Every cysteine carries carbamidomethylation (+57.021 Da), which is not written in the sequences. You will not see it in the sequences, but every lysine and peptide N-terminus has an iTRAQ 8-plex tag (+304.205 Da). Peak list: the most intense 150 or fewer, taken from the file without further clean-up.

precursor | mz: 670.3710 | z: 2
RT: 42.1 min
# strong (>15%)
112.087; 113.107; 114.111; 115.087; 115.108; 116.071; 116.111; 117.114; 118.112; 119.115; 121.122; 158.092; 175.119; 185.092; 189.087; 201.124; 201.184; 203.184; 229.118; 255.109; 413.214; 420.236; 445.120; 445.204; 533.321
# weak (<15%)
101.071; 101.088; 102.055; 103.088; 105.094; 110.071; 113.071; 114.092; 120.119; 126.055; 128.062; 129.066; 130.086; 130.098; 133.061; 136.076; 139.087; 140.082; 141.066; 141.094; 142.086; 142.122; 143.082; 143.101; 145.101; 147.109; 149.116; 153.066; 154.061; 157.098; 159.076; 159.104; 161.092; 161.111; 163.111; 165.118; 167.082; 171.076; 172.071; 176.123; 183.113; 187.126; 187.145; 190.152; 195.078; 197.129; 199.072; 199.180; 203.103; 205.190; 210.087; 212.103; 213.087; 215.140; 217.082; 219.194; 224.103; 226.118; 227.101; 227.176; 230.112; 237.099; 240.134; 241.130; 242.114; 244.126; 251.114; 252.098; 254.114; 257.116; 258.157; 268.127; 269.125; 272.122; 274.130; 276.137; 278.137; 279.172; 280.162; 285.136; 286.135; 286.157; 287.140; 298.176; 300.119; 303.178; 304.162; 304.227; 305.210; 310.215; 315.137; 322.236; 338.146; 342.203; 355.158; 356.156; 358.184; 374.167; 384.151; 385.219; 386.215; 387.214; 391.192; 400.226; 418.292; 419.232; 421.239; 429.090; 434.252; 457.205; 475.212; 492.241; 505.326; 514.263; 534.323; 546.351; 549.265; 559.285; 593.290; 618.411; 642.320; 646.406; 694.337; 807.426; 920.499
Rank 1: DLLTTTSER
Estimated confidence: secure, 99%
PTMs: only the fixed ones
Calculated monoisotopic mass: 1338.7298 Da
Precursor mass error: -1.7 ppm
Share of listed intensity explained: 52%
Cleavages seen: 8 of 8
Precursor neutral mass: 1338.727 Da
Residues whose order the peaks leave open: none
Interpreted peaks: imm E 102.06, imm R-17 112.09, reporter ion 113.11, reporter ion 114.11, reporter ion 115.11, reporter ion 116.11, reporter ion 117.11, reporter ion 118.11, reporter ion 119.12, reporter ion 120.12, reporter ion 121.12, y_1-17 158.09, y_1 175.12, y_1 isotope 176.12, y_2-18 286.16, y_2-17 287.14, y_2 304.16, intact tag 305.21, y_3-17 374.17, y_3 391.19, b_1 420.24, b_1 isotope 421.24, y_4-17 475.21, y_4 492.24, a_2 505.33, b_2 533.32, b_2 isotope 534.32, y_5 593.29, a_3 618.41, b_3 646.41, y_6 694.34, y_7 807.43, y_8 920.50

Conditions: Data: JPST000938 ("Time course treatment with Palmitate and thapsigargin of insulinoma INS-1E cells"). The specimen is from Rattus rattus. Proteins were cut into peptides with trypsin. The measurements used LTQ Orbitrap Velos as the mass spectrometer and HCD for fragmentation.